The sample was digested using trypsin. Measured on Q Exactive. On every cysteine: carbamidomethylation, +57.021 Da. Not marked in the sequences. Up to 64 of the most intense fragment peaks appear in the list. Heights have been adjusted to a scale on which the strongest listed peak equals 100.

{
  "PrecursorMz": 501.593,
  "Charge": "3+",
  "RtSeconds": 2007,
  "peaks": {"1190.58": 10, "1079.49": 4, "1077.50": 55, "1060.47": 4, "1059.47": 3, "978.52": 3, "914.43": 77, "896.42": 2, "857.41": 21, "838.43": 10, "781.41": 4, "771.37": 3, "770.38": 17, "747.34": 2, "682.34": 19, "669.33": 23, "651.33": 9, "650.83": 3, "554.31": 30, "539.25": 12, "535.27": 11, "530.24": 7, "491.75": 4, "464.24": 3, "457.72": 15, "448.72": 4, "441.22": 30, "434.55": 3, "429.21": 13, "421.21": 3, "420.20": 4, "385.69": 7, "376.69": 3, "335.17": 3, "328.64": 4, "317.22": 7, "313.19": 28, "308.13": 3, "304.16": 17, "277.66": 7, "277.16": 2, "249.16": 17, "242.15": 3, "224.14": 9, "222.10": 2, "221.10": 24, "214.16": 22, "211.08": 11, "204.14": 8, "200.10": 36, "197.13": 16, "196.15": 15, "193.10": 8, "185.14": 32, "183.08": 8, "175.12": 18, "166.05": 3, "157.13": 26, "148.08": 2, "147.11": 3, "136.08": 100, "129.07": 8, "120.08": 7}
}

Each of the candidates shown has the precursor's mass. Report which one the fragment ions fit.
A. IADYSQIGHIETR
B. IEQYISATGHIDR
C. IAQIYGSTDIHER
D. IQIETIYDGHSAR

Candidate C, IAQIYGSTDIHER.

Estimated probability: 0.99
Fragment ions:
136.08 → Imm-Y
157.13 → a2
175.12 → y1
200.10 → int. AQ
214.16 → int. QI-CO
242.15 → int. QI
277.66 → y4^2+
308.13 → int. YGS
313.19 → b3
335.17 → y5^2+
376.69 → y6-H2O^2+
385.69 → y6^2+
420.20 → y7-H2O^2+
421.21 → int. IYGS
429.21 → y7^2+
441.22 → y3
448.72 → y8-H2O^2+
457.72 → y8^2+
530.24 → y9-H2O^2+
539.25 → y9^2+
554.31 → y4
650.83 → y11-H2O^2+
651.33 → y5-H2O
669.33 → y5
770.38 → y6
857.41 → y7
896.42 → y8-H2O
914.43 → y8
1060.47 → y9-NH3
1077.50 → y9
1190.58 → y10